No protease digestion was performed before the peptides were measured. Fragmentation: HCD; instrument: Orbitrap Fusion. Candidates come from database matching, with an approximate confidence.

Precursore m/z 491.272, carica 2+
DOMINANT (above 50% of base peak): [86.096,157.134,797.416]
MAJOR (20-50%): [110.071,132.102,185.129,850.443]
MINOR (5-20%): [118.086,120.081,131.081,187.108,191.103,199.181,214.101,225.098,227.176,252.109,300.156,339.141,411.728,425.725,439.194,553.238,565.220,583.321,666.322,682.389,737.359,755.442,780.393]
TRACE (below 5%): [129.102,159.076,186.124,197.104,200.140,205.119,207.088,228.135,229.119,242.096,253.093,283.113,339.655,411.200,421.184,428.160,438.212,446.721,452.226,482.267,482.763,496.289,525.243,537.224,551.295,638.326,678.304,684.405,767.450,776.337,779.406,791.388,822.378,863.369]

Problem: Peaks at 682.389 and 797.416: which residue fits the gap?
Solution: Gap of 115.027 observed, consistent with residue mass 115.027 for aspartate (D).

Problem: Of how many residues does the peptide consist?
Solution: The peptide has 9 residues.

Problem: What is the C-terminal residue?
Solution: L/I, that is, leucine or isoleucine.

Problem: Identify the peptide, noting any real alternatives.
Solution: ALDVSHNLL (confidence 0.99)

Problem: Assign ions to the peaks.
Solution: immonium L/I = 86.10, a2 = 157.13, y7 = 797.42, immonium H = 110.07, b2 = 185.13, y1 = 132.10, b8 = 850.44, b3 = 300.16, y5 = 583.32, int(SH) = 225.10, b8^2 = 425.73, b7 = 737.36, y6 = 682.39, int(SHN) = 339.14, int(DVSH) = 439.19, int(HN) = 252.11, y7-NH3 = 780.39, y2-H2O = 227.18, int(VS) = 187.11, y4 = 496.29, int(SH-CO) = 197.10, int(LD) = 229.12, int(SHNL) = 452.23, p-H2O^2 = 482.27, p-NH3^2 = 482.76, int(VSHN) = 438.21, y7-H2O = 779.41, int(SH-H2O) = 207.09, int(NL-CO) = 200.14, int(NL) = 228.14